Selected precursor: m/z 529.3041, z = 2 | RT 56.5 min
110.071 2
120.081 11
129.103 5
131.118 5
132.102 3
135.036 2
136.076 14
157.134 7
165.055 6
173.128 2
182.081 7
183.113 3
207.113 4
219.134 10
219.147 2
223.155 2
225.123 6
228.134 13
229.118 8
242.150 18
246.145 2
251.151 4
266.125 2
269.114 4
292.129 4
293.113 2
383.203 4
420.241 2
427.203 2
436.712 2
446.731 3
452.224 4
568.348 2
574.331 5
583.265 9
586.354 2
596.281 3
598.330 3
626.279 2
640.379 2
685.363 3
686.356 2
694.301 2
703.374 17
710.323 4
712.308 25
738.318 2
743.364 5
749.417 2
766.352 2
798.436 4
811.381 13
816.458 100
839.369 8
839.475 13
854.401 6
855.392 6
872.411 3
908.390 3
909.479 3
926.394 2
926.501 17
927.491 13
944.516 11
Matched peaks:
y1: 132.102
y2: 219.134
b2-NH3: 225.123
b2: 242.150
b7++: 420.241
y5: 574.331
b5: 640.379
y6-H2O: 685.363
y6: 703.374
y7: 816.458
b7: 839.475
b8-NH3: 909.479
b8: 926.501
y8-NH3: 927.491
y8: 944.516
Proposed sequence: LQLERAQSL (confidence 99%)
Mods: none | Formula: C45H80N14O15 | Intensity explained: 49% | Bonds covered: 7 of 8 | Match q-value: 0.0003 | Species: Homo sapiens | Observed mass: 1056.594 Da | Order not fixed by the main ion series: A6-Q7

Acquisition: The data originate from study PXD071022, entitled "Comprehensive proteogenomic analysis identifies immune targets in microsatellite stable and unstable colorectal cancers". The sample was taken from Homo sapiens. Sample details: material: primary tumor tissue (colon); clinical group: colorectal adenocarcinoma; extract: HLA class I peptides (W6/32 immunoprecipitation). Protease treatment was omitted before the peptides were measured. The spectra were recorded on Orbitrap Ascend.